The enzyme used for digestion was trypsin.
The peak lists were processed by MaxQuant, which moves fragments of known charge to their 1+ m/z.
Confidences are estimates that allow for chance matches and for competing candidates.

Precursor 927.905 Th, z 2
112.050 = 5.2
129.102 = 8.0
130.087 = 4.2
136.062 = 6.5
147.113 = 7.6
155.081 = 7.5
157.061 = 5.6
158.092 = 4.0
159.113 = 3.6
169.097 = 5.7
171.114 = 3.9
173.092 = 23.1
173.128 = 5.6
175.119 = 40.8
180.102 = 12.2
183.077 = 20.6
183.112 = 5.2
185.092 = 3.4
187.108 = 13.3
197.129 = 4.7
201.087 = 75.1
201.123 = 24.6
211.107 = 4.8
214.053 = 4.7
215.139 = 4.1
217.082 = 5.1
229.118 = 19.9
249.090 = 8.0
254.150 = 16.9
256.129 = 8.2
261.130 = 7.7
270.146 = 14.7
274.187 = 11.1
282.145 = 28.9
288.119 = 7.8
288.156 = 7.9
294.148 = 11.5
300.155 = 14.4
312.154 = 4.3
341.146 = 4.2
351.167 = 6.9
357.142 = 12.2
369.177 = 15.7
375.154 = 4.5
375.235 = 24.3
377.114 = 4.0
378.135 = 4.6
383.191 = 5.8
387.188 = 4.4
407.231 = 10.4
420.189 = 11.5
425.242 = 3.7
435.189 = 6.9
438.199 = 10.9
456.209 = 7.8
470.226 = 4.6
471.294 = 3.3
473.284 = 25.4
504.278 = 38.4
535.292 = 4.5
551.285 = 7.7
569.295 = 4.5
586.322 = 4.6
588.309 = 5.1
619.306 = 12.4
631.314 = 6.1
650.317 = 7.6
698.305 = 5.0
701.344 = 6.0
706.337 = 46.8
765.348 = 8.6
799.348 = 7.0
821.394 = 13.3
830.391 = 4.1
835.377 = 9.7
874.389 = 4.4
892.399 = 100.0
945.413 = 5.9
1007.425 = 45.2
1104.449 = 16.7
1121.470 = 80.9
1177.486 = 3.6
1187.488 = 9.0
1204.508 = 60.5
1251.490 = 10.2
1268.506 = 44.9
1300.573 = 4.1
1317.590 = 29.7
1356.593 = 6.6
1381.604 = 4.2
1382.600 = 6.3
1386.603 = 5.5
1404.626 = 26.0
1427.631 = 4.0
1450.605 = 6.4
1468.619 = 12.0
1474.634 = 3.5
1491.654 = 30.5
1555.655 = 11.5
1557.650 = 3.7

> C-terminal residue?
Residue: arginine (R).

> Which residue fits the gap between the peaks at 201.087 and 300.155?
Measured gap 99.068 versus residue mass 99.068: a match to valine (V).

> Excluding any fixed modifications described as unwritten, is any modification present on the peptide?
Yes: oxidation on M7.

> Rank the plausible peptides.
EAVSSLM[+15.9949]NDGESDETVR
Certainty: confident

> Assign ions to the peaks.
y1 at 175.119, y2 at 274.187, y3 at 375.235, y4 at 504.278, y5 at 619.306, y6 at 706.337, y7 at 835.377, y8 at 892.399, y9 at 1007.425, y10 at 1121.470, y11 at 1268.506, y13 at 1468.619, y14 at 1555.655, b2 at 201.087, b3 at 300.155, b4 at 387.188, y1-NH3 at 158.092, y8-H2O at 874.389, y10-NH3 at 1104.449, y11-CH4SO at 1204.508, y11-NH3 at 1251.490, y12-CH4SO at 1317.590, y13-CH4SO at 1404.626, y13-H2O at 1450.605, y14-CH4SO at 1491.654, b2-H2O at 183.077, b3-H2O at 282.145, b4-H2O at 369.177, b5-H2O at 456.209, b6-H2O at 569.295, a2 at 173.092, int(VS-CO) at 159.113, int(VS-H2O) at 169.097, int(AV) at 171.114, int(SL-CO) at 173.128, int(SL-H2O) at 183.112, int(VS) at 187.108, int(SL) at 201.123, int(ES) at 217.082, int(SSL-H2O) at 270.146, int(SSL) at 288.156, int(M[+15.9949]ND) at 377.114, int(SSLM[+15.9949]) at 435.189

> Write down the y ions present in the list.
y1, y2, y3, y4, y5, y6, y7, y8, y9, y10, y11, y13 and y14.

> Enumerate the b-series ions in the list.
b2, b3 and b4.

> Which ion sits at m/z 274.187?
m/z 274.187 is due to y2, that is, the last 2 residues (VR), charge 1+.

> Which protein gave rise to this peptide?
SFRICE_004494 (SFRICE_004494, A0A2H1VKB2, Spodoptera frugiperda), residues 310 to 326.